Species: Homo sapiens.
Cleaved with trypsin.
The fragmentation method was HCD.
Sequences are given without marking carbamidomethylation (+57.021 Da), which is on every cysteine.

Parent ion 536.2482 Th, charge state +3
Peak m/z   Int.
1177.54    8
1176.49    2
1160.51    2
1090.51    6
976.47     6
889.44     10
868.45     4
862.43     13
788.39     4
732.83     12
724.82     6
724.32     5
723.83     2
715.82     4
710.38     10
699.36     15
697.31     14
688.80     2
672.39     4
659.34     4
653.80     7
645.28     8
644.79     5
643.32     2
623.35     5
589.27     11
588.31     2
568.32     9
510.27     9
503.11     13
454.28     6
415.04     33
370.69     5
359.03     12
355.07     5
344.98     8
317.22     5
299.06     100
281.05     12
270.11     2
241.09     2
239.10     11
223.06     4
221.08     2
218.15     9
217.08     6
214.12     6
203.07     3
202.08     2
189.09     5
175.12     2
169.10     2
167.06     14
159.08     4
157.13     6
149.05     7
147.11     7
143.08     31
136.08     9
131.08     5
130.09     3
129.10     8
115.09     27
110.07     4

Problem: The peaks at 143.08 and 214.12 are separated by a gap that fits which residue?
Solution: That is a gap of 71.04, so it matches alanine (A) (residue mass 71.04).

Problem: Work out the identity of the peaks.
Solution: 147.11 [y1], 218.15 [y2], 317.22 [y3], 454.28 [y4], 568.32 [y5], 699.36 [y6], 862.43 [y7], 976.47 [y8], 1090.51 [y9], 1177.54 [y10], 589.27 [y10(2+)], 653.80 [y11(2+)], 697.31 [y12(2+)], 732.83 [y13(2+)], 143.08 [b2], 214.12 [b3], 129.10 [y1-H2O], 130.09 [y1-NH3], 1160.51 [y10-NH3], 644.79 [y11-H2O(2+)], 645.28 [y11-NH3(2+)], 688.80 [y12-NH3(2+)], 723.83 [y13-H2O(2+)], 724.32 [y13-NH3(2+)], 115.09 [a2], 131.08 [internal AS-CO], 159.08 [internal AS], 189.09 [internal SE-CO], 202.08 [internal SN], 217.08 [internal SE], 110.07 [Imm-H], 136.08 [Imm-Y], 724.82 [y13-NH3(2+) 13C]

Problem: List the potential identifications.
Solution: AAASESNNYMNHVAK, probability 99%

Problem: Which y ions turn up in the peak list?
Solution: y1, y2, y3, y4, y5, y6, y7, y8, y9, y10, y11, y12 and y13.

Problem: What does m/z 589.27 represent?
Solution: You are looking at y10(2+) at m/z 589.27, which corresponds to the last 10 residues (SNNYMNHVAK), charge 2+.

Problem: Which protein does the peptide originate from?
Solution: D-glucuronyl C5-epimerase (GLCE, O94923), residues 56 to 70.